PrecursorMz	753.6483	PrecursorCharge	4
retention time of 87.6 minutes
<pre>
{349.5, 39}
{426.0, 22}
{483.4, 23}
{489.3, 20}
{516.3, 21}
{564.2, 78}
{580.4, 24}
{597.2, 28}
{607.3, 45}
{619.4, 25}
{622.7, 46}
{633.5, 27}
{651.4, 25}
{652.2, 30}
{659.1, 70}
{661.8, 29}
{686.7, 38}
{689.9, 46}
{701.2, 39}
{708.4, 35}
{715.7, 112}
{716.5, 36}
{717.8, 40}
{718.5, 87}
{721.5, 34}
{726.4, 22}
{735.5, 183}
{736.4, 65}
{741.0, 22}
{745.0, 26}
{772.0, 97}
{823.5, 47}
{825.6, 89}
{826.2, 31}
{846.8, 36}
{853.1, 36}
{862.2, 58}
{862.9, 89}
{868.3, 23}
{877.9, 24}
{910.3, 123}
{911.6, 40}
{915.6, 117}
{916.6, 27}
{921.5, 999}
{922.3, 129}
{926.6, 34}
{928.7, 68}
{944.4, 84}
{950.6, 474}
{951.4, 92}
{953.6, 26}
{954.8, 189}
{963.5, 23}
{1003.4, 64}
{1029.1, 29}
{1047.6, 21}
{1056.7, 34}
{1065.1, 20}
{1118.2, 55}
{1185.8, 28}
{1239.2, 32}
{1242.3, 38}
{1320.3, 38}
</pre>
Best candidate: YSGTEIKLDGEEFLIMREEEVLGILK
Chance of being right: 99%
Modifications: none
Elemental formula: C135H219N31O44S
Theoretical neutral mass: 3010.5573 Da
Mass error: +2.3 ppm
Matched intensity: 51%
Cleavages seen: 9 of 25
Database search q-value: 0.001
Protein match: Co-chaperonin GroES (groES, A0A7W8E5M4)
Protein positions: 73-98
Interpreted peaks: y12++ 715.7, y13++ +L 772.0, y15++ +EF 910.3, y21+++ 825.6, y24+++ +GTE 921.5, y25+++ +S 950.6, b6 651.4, b13++ 735.5, b18++ 1056.7, b23++ 1320.3, y25-H2O+++ 944.4, y24-H2O+++ or y24-NH3+++ 915.6

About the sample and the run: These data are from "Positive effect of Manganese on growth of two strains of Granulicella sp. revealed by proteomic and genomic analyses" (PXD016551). Sample origin: Granulicella sp. Sample details: strain: 5B5; genome: CP046444; material: cells (cytosolic protein extract); time: day 4 of growth; medium: PSYL5 medium. Protein cleavage by trypsin. Measured on LTQ Orbitrap Velos (CID). Fragment m/z values are accurate only to about 0.5.